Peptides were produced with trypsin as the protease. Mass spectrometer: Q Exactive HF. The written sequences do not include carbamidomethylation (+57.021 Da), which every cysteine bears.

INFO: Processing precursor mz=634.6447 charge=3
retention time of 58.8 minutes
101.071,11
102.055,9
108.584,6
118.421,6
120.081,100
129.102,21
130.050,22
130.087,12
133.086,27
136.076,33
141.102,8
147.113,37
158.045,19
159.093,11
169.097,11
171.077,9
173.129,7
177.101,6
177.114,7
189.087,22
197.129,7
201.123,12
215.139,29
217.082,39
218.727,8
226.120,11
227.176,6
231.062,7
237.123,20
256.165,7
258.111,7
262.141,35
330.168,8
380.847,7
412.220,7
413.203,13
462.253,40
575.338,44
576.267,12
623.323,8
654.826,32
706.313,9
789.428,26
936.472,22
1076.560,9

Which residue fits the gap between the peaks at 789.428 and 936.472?
Gap: 147.044 | Match: methionine (M) with oxidation | Residue mass: 147.035

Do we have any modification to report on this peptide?
Yes. Modification entry: oxidation on M10.

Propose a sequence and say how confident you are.
TDITYPAGFM[Oxidation]DVISIDK
Assignment confidence: very high

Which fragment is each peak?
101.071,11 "?"
102.055,9 "?"
108.584,6 "?"
118.421,6 "?"
120.081,100 "F immonium"
129.102,21 "y1-H2O"
130.050,22 "?"
130.087,12 "y1-NH3"
133.086,27 "?"
136.076,33 "Y immonium"
141.102,8 "int. PA-CO"
147.113,37 "y1"
158.045,19 "?"
159.093,11 "?"
169.097,11 "int. PA"
171.077,9 "?"
173.129,7 "int. IS-CO"
177.101,6 "?"
177.114,7 "?"
189.087,22 "a2"
197.129,7 "int. IT-H2O"
201.123,12 "int. IS"
215.139,29 "int. IT"
217.082,39 "b2"
218.727,8 "?"
226.120,11 "int. PAG"
227.176,6 "?"
231.062,7 "?"
237.123,20 "?"
256.165,7 "?"
258.111,7 "?"
262.141,35 "y2"
330.168,8 "b3"
380.847,7 "?"
412.220,7 "?"
413.203,13 "b4-H2O"
462.253,40 "y4"
575.338,44 "y5"
576.267,12 "b5-H2O"
623.323,8 "?"
654.826,32 "y12 2+"
706.313,9 "?"
789.428,26 "y7"
936.472,22 "y8"
1076.560,9 "y10-CH4SO"

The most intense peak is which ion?
m/z 120.081 represents F immonium, namely the immonium ion of phenylalanine.

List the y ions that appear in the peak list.
y1, y2, y4, y5, y7, y8 and y12.